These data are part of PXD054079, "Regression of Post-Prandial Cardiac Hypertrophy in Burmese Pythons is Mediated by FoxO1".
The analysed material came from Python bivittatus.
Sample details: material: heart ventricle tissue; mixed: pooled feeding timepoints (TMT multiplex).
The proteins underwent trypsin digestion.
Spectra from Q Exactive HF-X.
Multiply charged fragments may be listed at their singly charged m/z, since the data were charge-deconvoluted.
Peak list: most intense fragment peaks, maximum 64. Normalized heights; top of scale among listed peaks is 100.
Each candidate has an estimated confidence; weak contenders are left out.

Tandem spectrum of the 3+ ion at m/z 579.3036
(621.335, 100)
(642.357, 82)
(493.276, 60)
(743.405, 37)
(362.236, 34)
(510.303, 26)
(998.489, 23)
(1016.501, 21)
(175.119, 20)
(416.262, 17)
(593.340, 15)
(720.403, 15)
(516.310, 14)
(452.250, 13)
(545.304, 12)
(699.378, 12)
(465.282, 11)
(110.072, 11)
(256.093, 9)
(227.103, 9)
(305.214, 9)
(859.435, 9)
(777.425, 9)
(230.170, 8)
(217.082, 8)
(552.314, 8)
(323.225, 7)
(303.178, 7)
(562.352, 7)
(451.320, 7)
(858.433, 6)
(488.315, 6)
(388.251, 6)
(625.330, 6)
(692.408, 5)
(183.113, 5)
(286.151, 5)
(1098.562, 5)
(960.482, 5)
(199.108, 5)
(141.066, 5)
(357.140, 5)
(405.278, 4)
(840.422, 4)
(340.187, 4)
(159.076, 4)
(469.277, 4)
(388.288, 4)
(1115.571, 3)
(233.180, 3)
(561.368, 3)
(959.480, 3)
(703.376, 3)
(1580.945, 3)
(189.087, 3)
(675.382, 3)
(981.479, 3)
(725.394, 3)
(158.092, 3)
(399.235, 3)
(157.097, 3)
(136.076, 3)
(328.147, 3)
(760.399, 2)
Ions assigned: y1 at 175.12 | y2 at 303.18 | y3 at 416.26 | y4 at 545.30 | y5 at 642.36 | y6 at 743.41 | y7 at 858.43 | y8 at 959.48 | y9 at 1016.50 | y10 at 1115.57 | b1 at 362.24 | b2 at 493.28 | b3 at 621.34 | b4 at 720.40 | b5 at 777.43 | y1-NH3 at 158.09 | y2-NH3 at 286.15 | y3-NH3 at 399.24 | y5-NH3 at 625.33 | y6-H2O at 725.39 | y7-H2O at 840.42 | y9-H2O at 998.49 | b4-NH3 at 703.38 | b5-NH3 at 760.40 | a2 at 465.28 | a3 at 593.34 | a4 at 692.41 | internal-GT-H2O at 141.07 | internal-VG at 157.10 | internal-GT at 159.08 | internal-TD-CO at 189.09 | internal-TP at 199.11 | internal-TD at 217.08 | internal-PE at 227.10 | internal-PEI at 340.19 | tag ion at 305.21
Best match: [+304.2071]-GMQVGTDTPEIQR
Est. probability: 0.99
Modifications: a TMTpro tag on the N-terminus
Elemental formula: C66[13C]7H123N19[15N]2O25S
Error: -0.3 ppm
Bond coverage: 12 of 12
From protein: Nebulette isoform X1 (NEBL, A0A9F2NVJ8)
Precursor neutral mass: 1734.889 Da